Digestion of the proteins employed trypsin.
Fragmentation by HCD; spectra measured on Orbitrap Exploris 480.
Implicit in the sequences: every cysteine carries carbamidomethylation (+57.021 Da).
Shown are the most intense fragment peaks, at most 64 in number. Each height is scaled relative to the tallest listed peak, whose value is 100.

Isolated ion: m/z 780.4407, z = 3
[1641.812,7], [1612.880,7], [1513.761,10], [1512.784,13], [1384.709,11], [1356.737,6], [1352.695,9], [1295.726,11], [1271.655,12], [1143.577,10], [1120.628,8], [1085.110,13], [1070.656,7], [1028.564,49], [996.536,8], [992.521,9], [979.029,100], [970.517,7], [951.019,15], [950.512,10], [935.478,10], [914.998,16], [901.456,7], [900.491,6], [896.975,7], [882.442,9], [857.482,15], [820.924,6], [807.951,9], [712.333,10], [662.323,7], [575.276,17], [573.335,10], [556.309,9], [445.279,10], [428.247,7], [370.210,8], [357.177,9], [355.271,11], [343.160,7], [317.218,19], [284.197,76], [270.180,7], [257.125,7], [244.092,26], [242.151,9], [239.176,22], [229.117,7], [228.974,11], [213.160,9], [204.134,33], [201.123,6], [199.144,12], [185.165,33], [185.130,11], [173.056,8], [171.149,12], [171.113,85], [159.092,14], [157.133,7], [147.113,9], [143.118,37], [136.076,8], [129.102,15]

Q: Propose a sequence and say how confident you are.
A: VALVGADVYRPAALEQLQQIGK - almost certain

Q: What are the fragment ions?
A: y1-H2O 129.102, imm(Y) 136.076, a2 143.118, y1 147.113, int AL-CO 157.133, b2 171.113, int AL 185.130, int LV-CO 185.165, y2 204.134, int LV 213.160, int QL 242.151, int GAD 244.092, int QQ 257.125, int LVG 270.180, b3 284.197, y3 317.218, int VGAD 343.160, int QLQ 370.210, y4-NH3 428.247, y4 445.279, y5-NH3 556.309, y5 573.335, y14^2 807.951, y15^2 857.482, y16^2 914.998, y17^2 950.512, y17^2 13C 951.019, y18-NH3^2 970.517, y18^2 979.029, y19^2 1028.564, y20^2 1085.110, y21^2 1120.628, y12 1295.726

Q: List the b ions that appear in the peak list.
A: b2 and b3.

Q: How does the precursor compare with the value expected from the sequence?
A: Referenced to the computed m/z of 780.4409, the error is -0.3 ppm.

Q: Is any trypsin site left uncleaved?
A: The peptide contains none.

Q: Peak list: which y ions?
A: y1, y2, y3, y4, y5, y12, y14, y15, y16, y17, y18, y19, y20 and y21.